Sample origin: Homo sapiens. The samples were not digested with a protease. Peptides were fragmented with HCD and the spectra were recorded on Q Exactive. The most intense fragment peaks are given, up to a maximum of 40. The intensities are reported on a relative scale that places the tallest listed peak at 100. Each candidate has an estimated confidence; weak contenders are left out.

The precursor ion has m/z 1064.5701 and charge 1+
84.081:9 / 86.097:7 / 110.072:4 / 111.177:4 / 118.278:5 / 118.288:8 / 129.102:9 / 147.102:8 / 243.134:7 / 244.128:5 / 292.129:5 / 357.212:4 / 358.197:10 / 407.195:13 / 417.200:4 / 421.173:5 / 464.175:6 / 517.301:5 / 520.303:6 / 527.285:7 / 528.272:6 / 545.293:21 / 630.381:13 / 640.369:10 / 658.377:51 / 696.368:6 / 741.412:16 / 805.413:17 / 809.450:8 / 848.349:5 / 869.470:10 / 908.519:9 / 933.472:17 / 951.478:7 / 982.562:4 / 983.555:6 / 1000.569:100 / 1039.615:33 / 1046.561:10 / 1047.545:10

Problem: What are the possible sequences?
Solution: KDSTLIM(ox)QL
Probability correct: 0.99

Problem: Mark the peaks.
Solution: {"y(3)": 407.195, "b(2)": 244.128, "b(5)": 545.293, "b(6)": 658.377, "b(7)": 805.413, "b(8)": 933.472, "b(5)-H2O": 527.285, "b(6)-H2O": 640.369, "b(7)-CH4SO": 741.412, "b(8)-CH4SO": 869.470, "a(5)": 517.301, "a(6)": 630.381, "precursor-CH4SO": 1000.569, "precursor-H2O": 1046.561, "precursor-NH3": 1047.545, "int. DSTL": 417.200, "imm K-NH3": 84.081, "imm L/I": 86.097}

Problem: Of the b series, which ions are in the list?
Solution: b2, b5, b6, b7 and b8.

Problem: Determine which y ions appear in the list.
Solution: y3.

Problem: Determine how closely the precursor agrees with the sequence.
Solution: With a calculated m/z of 1064.5656, the error comes to +4.2 ppm.